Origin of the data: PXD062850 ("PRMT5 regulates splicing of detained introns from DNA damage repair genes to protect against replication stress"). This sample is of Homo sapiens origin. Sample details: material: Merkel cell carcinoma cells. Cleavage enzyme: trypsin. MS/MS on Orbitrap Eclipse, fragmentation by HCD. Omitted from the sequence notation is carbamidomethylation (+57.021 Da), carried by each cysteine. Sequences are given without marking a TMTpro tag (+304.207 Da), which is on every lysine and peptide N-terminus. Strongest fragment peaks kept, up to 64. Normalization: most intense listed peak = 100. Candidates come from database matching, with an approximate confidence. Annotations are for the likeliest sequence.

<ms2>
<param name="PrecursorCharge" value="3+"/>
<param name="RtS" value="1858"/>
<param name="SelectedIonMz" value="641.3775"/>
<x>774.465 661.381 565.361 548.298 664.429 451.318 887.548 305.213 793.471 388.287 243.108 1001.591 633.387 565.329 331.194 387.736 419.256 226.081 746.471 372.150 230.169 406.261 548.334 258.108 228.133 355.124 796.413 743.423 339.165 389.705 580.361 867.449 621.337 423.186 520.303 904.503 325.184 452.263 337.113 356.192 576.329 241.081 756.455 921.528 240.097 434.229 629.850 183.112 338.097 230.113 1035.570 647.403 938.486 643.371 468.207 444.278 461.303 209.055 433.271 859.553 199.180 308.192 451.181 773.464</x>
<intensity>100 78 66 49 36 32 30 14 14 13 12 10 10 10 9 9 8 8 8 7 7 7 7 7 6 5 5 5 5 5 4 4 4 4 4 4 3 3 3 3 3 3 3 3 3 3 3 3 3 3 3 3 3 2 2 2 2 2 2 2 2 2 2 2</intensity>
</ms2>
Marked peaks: 228.133 internal LN, 230.113 internal QE-CO, 240.097 internal QE-H2O, 243.108 internal NQ, 258.108 internal QE, 305.213 tag ion, 356.192 internal LNQ, 372.150 internal NQE, 419.256 b1, 451.318 y1, 452.263 y5-H2O²⁺, 520.303 a2, 548.298 b2, 548.334 y2-NH3, 565.361 y2, 633.387 a3, 643.371 b3-H2O, 647.403 y3-NH3, 661.381 b3, 664.429 y3, 743.423 y10-H2O²⁺, 746.471 a4, 756.455 b4-H2O, 774.465 b4, 793.471 y4, 859.553 a5, 887.548 b5, 904.503 y5-NH3, 921.528 y5, 1001.591 b6, 1035.570 y6
ID: NELLLNQEVNK
Reliability: 0.99
Precursor error: -1.2 ppm
Explained intensity: 79%
Cleavages seen: 10 of 10
Species: Homo sapiens
Observed mass: 1921.111 Da
Order taken from the database: none